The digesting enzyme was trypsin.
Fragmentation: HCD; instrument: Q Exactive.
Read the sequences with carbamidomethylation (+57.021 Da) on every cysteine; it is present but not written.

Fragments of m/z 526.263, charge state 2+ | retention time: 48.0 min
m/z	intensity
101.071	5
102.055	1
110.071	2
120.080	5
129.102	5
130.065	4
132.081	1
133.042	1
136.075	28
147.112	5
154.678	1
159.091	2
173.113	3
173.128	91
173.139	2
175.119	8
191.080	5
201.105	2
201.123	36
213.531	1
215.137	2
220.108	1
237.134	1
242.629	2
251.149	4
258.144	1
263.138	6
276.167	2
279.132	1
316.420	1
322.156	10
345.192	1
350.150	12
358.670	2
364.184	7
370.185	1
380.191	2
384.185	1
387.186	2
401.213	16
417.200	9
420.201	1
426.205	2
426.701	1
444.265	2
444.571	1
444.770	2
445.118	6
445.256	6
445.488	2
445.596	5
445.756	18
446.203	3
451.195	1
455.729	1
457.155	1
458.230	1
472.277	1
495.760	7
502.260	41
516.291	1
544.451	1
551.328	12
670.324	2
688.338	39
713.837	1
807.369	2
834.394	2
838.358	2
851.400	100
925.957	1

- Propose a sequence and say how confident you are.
  TVYWTPER (confidence 98%)

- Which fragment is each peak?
  175.119: y1+, 401.213: y3+, 502.260: y4+, 688.338: y5+, 851.400: y6+, 426.205: y6++, 201.123: b2+, 364.184: b3+, 384.185: y3-NH3+, 242.629: y4-H2O++, 670.324: y5-H2O+, 417.200: y6-H2O++, 173.128: a2+, 263.138: int. VY, 322.156: int. YW-CO, 350.150: int. YW, 451.195: int. YWT, 102.055: E immonium, 136.075: Y immonium, 159.091: W immonium

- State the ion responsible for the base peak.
  The annotation at m/z 851.400 is y6+, which stands for the last 6 residues (YWTPER), charge 1+.

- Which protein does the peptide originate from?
  Intercellular adhesion molecule 1 (ICAM1, P05362), residues 108 to 115.

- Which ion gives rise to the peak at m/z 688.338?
  The signal at m/z 688.338 is annotated y5+: the last 5 residues (WTPER), charge 1+.